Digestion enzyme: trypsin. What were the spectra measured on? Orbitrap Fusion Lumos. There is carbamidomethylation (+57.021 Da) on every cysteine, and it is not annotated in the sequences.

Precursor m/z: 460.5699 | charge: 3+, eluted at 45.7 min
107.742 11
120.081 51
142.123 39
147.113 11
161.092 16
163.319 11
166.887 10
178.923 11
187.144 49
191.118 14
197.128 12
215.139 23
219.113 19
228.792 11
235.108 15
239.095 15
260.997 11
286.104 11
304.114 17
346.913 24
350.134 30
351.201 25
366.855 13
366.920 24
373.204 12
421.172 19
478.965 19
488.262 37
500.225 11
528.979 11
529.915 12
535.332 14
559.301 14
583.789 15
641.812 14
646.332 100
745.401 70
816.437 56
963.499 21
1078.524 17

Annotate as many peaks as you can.
120.081 [imm. F]; 147.113 [y(1)]; 187.144 [a(2)]; 191.118 [internal FA-CO]; 197.128 [b(2)-H2O]; 215.139 [b(2)]; 219.113 [internal FA]; 286.104 [internal TSD-H2O]; 304.114 [internal TSD]; 350.134 [internal SDF]; 351.201 [y(3)]; 373.204 [y(7)^2]; 421.172 [internal SDFA]; 488.262 [y(4)]; 559.301 [y(5)]; 646.332 [y(6)]; 745.401 [y(7)]; 816.437 [y(8)]; 963.499 [y(9)]; 1078.524 [y(10)]

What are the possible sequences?
* LTSDFAVSAHGFK, probability 0.99

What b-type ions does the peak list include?
b2.